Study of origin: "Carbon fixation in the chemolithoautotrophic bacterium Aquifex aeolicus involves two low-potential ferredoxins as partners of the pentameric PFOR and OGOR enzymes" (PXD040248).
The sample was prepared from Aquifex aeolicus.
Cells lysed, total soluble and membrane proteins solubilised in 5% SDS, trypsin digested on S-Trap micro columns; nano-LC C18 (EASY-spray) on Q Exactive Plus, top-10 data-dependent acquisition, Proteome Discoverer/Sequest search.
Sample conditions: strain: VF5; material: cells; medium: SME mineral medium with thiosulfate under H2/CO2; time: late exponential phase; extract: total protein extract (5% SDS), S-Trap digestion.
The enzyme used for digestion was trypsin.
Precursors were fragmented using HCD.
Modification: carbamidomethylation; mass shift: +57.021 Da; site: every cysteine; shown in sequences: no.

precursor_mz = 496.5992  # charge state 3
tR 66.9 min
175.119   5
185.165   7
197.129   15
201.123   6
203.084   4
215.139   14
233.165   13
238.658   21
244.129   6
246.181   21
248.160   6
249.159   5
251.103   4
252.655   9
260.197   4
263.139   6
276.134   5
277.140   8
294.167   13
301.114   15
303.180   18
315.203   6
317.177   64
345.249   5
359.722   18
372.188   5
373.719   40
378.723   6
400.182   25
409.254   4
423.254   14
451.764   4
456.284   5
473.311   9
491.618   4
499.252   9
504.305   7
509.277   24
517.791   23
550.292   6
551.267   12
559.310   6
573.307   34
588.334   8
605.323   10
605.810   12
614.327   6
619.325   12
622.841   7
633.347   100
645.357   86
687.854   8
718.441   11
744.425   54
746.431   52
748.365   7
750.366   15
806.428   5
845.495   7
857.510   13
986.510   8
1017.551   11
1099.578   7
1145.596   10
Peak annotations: 315.203 [y3 +PAK], 378.723 [y7(2+)], 1099.578 [y10 +LDD], 550.292 [y10(2+)], 614.327 [y11(2+) +Q], 687.854 [y12(2+) +F], 201.123 [y2-NH3], 605.323 [y11-H2O(2+)], 605.810 [y11-NH3(2+)], 372.188 [b3-NH3], 233.165 [a2]
Candidates, best first:
- IFQLDDSRPTPAK (0.90)
Modifications: none; Share of listed intensity explained: 9%; Bond coverage: 5 of 12; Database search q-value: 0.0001; From protein: Peptide transporter CstA (cstA, O67304); Location: 29-41; Protein's organism: Aquifex aeolicus; Order not shown by the fragments: L4-D6, S7-T10, P11-K13
Another precursor seems to contribute: HRPIEIVGDQVVK, charge 3, m/z 497.29; its peaks: 246.181 [y2], 294.167 [b2], 345.249 [y3], 473.311 [y4], 504.305 [b4], 588.334 [y5], 633.347 [b5], 645.357 [y6], 744.425 [y7], 746.431 [b6], 857.510 [y8], 1017.551 [b9]